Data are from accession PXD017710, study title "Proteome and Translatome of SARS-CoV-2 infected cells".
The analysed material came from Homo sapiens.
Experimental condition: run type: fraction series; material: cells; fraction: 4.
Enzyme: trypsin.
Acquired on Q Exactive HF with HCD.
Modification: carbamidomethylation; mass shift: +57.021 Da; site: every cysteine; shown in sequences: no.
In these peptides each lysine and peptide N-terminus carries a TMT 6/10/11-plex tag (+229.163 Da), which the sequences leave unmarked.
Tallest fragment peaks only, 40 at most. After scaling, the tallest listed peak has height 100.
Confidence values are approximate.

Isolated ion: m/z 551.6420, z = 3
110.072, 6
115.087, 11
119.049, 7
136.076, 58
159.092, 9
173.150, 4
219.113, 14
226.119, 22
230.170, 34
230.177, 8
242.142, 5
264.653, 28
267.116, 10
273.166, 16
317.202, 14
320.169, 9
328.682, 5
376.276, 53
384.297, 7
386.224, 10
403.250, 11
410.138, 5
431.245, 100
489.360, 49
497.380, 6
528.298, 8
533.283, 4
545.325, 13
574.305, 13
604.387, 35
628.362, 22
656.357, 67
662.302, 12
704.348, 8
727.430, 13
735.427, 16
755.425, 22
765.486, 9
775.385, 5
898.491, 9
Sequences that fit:
  SNPQVYMDIK (confident)
Modifications: only the fixed ones | Calculated mass: 1651.9009 Da | Precursor error: +2.0 ppm | Backbone bonds with an ion: 9 of 9 | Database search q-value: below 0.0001 | Source protein: Peptidyl-prolyl cis-trans isomerase E (PPIE, Q9UNP9) | Residues: 138-147 | Observed mass: 1651.904 Da | Order not shown by the fragments: none
Interpreted peaks:
376.276 y1
489.360 y2
604.387 y3
735.427 y4
898.491 y5
317.202 b1
431.245 b2
528.298 b3
656.357 b4
755.425 b5
403.250 a2
628.362 a4
727.430 a5
226.119 int PQ
410.138 int YMD
136.076 immonium Y
230.170 whole tag